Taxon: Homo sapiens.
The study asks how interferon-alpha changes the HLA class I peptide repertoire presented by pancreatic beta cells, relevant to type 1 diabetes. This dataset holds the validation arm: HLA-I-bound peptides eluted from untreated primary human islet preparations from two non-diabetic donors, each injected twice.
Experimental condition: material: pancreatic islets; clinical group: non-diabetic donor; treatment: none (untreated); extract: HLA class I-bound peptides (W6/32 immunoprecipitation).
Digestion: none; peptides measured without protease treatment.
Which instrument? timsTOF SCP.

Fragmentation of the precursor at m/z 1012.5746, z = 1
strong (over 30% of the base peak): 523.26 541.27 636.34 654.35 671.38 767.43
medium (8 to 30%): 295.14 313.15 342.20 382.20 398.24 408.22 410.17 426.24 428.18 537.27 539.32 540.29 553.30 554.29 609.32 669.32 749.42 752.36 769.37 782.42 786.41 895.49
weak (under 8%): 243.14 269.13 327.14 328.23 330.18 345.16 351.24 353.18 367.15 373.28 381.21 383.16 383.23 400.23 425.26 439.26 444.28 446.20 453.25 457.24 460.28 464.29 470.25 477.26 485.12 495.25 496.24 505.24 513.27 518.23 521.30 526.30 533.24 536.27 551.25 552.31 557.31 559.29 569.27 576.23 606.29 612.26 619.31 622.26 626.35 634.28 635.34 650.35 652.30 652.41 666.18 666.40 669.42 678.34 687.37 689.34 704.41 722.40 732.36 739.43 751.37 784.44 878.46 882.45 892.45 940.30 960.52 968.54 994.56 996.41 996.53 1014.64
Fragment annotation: y6 (671.38); b6 (654.35); b7 (767.43); b6-H2O (636.34); int PNTL (426.24); int PNTLQ (554.29); int DPNT (428.18); b8 (895.49); b7-H2O (749.42); int PNT (313.15); y7 (786.41); int PNT-H2O (295.14); b5 (553.30); y7-NH3 (769.37); b3 (342.20); b8-NH3 (878.46); int NTLQ (457.24); a6 (626.35); y4 (460.28); y8-NH3 (882.45); parent-H2O (994.56); b5-NH3 (536.27); a7 (739.43); b4 (439.26)
Possible peptides:
* LIDPNTLQV, very strong
Calculated monoisotopic mass: 1011.5601 Da | Mass error: +7.2 ppm | Matched intensity: 54% | Cleavages seen: 7 of 8 | Taxon: Homo sapiens | Precursor neutral mass: 1011.567 Da | Stretches of unproven order: none